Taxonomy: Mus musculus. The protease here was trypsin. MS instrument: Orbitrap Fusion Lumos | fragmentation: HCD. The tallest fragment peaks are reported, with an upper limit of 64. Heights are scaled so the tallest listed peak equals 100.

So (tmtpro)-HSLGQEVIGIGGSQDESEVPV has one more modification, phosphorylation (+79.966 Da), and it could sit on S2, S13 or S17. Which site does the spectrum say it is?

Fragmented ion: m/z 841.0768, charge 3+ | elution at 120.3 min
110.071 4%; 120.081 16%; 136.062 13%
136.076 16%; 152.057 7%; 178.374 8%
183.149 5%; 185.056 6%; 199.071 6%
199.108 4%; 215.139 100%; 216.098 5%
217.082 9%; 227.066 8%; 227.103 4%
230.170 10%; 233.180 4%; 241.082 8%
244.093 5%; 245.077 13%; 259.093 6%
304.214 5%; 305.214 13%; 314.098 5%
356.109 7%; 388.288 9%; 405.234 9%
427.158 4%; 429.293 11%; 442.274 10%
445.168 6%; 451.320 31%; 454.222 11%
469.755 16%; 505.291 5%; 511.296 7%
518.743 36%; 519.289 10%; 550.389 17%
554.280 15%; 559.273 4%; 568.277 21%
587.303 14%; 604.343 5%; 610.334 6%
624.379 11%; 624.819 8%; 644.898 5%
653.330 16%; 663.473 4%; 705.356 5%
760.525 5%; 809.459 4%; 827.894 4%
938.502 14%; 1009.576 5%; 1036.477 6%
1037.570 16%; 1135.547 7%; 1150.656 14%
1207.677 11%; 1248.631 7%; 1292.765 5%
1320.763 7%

With the modification at S2, the peptide reads (tmtpro)-HS(ph)LGQEVIGIGGSQDESEVPV. Take b6++ at 518.743, b7++ at 568.277 and b9++ at 653.330: this evidence fits S2 and not S13. There is a fit between b6++ at 518.743, b7++ at 568.277 and b9++ at 653.330 and S2, and none between b6++ at 518.743, b7++ at 568.277 and b9++ at 653.330 and S17.

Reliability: high
Peaks accounted for:
110.071,imm(H)
199.071,internal-ES-H2O
215.139,y2
216.098,internal-SQ
217.082,internal-ES
227.066,internal-DE-H2O
244.093,internal-QD
245.077,internal-DE
305.214,tag ion
405.234,b5-H3PO4++
442.274,b1
454.222,b5++
469.755,b6-H3PO4++
511.296,b2-H3PO4
518.743,b6++
519.289,b7-H3PO4++
559.273,b7-H2O++
568.277,b7++
604.343,b9-H3PO4++
624.379,b3-H3PO4
624.819,b8++
653.330,b9++
809.459,b5-H3PO4
938.502,b6-H3PO4
1036.477,b6
1037.570,b7-H3PO4
1135.547,b7
1150.656,b8-H3PO4
1207.677,b9-H3PO4
1248.631,b8
1320.763,b10-H3PO4